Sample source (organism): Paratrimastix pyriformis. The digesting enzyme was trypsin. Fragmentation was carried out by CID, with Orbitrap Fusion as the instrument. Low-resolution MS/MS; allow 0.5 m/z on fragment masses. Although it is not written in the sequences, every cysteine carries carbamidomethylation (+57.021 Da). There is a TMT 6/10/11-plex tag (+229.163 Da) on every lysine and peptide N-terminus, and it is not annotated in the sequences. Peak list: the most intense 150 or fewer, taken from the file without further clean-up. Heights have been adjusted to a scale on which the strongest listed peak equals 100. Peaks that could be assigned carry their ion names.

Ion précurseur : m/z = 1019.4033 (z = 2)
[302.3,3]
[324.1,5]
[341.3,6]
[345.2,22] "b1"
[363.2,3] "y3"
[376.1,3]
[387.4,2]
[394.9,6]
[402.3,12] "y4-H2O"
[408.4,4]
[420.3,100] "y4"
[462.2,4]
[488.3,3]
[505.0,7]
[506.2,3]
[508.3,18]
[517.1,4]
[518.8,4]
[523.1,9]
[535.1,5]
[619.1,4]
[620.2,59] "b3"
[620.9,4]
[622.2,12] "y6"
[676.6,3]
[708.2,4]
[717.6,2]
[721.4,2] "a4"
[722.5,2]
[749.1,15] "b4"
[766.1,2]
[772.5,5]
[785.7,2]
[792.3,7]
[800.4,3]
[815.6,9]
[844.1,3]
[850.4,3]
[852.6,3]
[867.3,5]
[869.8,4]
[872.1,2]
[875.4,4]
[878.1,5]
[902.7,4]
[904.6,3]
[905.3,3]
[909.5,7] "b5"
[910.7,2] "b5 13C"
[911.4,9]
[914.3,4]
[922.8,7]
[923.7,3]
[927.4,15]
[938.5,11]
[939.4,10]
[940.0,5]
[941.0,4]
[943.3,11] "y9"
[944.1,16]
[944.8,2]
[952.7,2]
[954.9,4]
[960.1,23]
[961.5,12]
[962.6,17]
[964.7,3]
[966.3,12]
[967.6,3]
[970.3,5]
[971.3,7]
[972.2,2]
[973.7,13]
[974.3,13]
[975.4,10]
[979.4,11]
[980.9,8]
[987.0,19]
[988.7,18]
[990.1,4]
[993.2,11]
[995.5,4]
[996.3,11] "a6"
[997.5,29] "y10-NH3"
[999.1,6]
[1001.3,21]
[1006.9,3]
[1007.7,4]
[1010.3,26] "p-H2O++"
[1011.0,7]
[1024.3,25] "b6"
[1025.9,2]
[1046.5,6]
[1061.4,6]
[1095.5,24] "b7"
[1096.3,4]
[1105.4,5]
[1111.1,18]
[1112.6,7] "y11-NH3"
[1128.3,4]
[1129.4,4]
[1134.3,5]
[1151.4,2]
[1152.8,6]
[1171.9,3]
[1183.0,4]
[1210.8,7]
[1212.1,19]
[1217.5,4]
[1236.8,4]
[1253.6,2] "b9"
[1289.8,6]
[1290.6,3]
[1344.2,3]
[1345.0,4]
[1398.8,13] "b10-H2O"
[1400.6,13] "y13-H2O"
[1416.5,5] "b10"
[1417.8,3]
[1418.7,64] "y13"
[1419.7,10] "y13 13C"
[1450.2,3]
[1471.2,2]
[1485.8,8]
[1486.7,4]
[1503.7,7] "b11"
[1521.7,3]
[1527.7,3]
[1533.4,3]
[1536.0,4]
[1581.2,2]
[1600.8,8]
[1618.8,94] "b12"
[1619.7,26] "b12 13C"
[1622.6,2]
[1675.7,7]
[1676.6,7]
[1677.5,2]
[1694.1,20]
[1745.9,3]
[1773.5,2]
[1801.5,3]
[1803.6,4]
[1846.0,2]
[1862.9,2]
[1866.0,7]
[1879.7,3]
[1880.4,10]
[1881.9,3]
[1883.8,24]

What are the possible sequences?
DCDECDAGTYSDGTSR
Reliability: firm
Close rivals: -

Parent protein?
Leucine rich repeat domain protein (PAPYR_1055, A0ABQ8V017), residues 269 to 284.

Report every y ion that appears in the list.
y3, y4, y6, y9 and y13.

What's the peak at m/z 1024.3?
The ion at m/z 1024.3 is b6, corresponding to the first 6 residues (DCDECD), charge 1+.